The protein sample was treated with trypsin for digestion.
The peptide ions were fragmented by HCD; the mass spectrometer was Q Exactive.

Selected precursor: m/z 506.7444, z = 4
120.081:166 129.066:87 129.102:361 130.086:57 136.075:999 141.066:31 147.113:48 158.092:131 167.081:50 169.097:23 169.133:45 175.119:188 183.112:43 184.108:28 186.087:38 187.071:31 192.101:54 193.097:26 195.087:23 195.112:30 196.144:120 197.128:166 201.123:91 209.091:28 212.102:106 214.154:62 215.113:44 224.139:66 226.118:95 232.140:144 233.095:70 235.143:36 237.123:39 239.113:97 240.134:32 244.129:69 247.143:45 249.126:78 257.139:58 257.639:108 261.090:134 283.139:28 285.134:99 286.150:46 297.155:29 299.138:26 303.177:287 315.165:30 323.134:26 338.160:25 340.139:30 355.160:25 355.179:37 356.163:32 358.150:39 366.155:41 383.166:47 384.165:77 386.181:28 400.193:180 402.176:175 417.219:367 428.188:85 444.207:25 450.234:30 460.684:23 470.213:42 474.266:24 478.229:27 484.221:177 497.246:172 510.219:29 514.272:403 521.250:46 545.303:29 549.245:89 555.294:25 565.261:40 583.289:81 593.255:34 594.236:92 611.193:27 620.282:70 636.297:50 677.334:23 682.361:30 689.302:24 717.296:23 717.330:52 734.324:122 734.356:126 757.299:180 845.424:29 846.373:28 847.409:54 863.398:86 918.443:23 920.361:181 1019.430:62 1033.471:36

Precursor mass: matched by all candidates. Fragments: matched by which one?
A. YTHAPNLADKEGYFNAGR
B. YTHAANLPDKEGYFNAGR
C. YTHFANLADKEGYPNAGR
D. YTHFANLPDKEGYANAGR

Answer C: YTHFANLADKEGYPNAGR. Number of matched b and y ions: 7 for A, 7 for B, 16 for C and 9 for D.

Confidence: 99%
Fragment annotation:
m/z 120.08: Imm-F
m/z 129.07: internal AG
m/z 136.08: Imm-Y
m/z 158.09: y1-NH3
m/z 175.12: y1
m/z 184.11: internal PN-CO
m/z 186.09: internal AN
m/z 187.07: internal AD
m/z 212.10: internal PN
m/z 215.11: y2-NH3
m/z 232.14: y2
m/z 237.12: a2
m/z 239.11: internal TH
m/z 244.13: internal DK
m/z 249.13: y5-NH3^2
m/z 257.14: internal HF-CO
m/z 257.64: y5^2
m/z 283.14: internal PNA
m/z 285.13: internal HF
m/z 286.15: y3-NH3
m/z 303.18: y3
m/z 315.17: internal ADK
m/z 384.17: b3-H2O
m/z 386.18: internal THF
m/z 400.19: y4-NH3
m/z 402.18: b3
m/z 417.22: y4
m/z 444.21: internal ADKE
m/z 470.21: internal HFAN
m/z 478.23: internal KEGY
m/z 497.25: y5-NH3
m/z 514.27: y5
m/z 521.25: a4
m/z 549.25: b4
m/z 620.28: b5
m/z 677.33: y6
m/z 717.30: b6-NH3
m/z 717.33: y7-NH3
m/z 734.32: b6
m/z 734.36: y7
m/z 846.37: y8-NH3
m/z 847.41: b7
m/z 863.40: y8
m/z 918.44: b8
m/z 1033.47: b9